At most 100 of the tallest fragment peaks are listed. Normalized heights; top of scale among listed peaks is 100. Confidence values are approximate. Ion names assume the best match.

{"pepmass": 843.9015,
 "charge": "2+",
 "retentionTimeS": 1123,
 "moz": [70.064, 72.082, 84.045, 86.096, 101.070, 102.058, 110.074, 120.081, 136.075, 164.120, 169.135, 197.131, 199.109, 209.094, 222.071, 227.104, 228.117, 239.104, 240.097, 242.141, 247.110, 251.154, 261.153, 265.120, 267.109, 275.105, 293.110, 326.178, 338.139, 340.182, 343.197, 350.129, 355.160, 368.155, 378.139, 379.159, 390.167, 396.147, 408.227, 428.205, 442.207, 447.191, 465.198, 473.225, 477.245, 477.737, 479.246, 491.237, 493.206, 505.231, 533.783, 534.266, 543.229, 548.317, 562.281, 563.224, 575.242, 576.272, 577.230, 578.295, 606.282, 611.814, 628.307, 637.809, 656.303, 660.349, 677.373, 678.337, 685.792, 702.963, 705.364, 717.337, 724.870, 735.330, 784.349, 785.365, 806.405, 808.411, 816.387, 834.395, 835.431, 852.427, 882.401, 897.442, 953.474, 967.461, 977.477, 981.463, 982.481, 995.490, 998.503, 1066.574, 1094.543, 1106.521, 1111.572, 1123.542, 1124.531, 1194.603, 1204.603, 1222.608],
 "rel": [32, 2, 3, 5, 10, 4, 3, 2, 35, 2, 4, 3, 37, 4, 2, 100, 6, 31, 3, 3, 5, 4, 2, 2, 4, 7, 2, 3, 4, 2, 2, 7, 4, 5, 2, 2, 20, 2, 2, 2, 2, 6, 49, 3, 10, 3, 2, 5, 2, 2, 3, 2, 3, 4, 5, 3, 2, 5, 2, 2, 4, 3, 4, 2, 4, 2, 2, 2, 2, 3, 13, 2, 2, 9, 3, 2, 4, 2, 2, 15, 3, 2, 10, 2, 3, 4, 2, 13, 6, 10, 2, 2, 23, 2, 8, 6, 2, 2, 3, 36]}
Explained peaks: {"y2": 239.10, "y3": 368.16, "y4": 465.20, "y8": 982.48, "b2": 197.13, "b3": 326.18, "b6": 705.36, "b7": 834.40, "b8": 981.46, "b8++": 491.24, "b9": 1094.54, "b10": 1222.61, "b10++": 611.81, "b11++": 660.35, "b12++": 724.87, "b13++": 806.41, "y3-H2O": 350.13, "y4-H2O": 447.19, "y5-H2O": 575.24, "y7-H2O": 835.43, "y13-H2O++": 785.37, "b7-H2O": 816.39, "b10-H2O": 1204.60, "a2": 169.14, "a6": 677.37, "a8": 953.47, "a9": 1066.57, "internal PE-CO": 199.11, "internal PE-H2O": 209.09, "internal PE": 227.10, "internal LH": 251.15, "internal HE": 267.11, "internal QPE": 355.16, "internal PEY": 390.17, "internal PELH": 477.25, "internal HEEF": 543.23, "internal PELHEE": 735.33, "imm. P": 70.06, "imm. V": 72.08, "imm. E-H2O": 84.05, "imm. L/I": 86.10, "imm. Q": 101.07, "imm. E": 102.06, "imm. H": 110.07, "imm. F": 120.08, "imm. Y": 136.08}
Best hit: VPELHEEFLQPEYG 99%
Chemical formula: C78H111N17O25
Calculated mass: 1685.7937 Da
Precursor mass error: -3.1 ppm
Intensity explained: 76%
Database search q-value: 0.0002
From protein: Protein app1-like (LOC113219250, A0A7M7MU02)
Residues: 291-304
Observed mass: 1685.788 Da
Cleavage: one end was not made by the enzyme

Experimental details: The sample comes from Apis mellifera. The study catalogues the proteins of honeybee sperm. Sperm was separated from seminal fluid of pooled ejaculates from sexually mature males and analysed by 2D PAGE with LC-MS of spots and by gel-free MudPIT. Sample conditions: material: sperm; time: adult male, 2-3 weeks after emergence; method: MudPIT, strong cation exchange then C18, Agilent QTOF. Proteolysis: trypsin.